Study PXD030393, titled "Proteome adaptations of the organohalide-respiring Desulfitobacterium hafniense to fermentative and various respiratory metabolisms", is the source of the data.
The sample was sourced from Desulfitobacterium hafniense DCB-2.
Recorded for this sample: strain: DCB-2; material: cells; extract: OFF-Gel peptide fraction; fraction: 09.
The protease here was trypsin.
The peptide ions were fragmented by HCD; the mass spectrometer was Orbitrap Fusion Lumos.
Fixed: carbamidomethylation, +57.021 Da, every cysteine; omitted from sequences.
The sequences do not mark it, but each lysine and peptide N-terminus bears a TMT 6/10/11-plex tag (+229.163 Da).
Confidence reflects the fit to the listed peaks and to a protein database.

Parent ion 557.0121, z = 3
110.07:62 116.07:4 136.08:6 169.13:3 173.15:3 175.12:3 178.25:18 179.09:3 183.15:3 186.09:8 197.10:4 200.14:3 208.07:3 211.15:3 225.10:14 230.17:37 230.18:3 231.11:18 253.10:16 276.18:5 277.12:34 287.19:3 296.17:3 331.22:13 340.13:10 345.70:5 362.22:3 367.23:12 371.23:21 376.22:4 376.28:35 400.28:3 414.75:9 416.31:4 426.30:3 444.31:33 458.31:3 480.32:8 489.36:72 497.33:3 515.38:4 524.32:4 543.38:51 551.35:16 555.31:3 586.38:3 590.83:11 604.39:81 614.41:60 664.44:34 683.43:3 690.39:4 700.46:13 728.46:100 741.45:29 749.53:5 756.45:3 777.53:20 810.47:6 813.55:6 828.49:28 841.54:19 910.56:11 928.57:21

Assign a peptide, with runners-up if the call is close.
* TLVANISHDLK [99%]

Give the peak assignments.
[(376.28, "y1"), (489.36, "y2"), (604.39, "y3"), (741.45, "y4"), (371.23, "y4 2+"), (828.49, "y5"), (414.75, "y5 2+"), (376.22, "y8 3+"), (331.22, "b1"), (444.31, "b2"), (543.38, "b3"), (614.41, "b4"), (728.46, "b5"), (841.54, "b6"), (928.57, "b7"), (590.83, "b9 2+"), (586.38, "y3-H2O"), (362.22, "y4-H2O 2+"), (810.47, "y5-H2O"), (555.31, "y8-NH3 2+"), (426.30, "b2-H2O"), (910.56, "b7-H2O"), (524.32, "b8-H2O 2+"), (416.31, "a2"), (515.38, "a3"), (700.46, "a5"), (813.55, "a6"), (186.09, "AN internal"), (197.10, "SH-CO internal"), (225.10, "SH internal"), (253.10, "HD internal"), (340.13, "SHD internal"), (110.07, "immonium H"), (230.17, "intact tag")]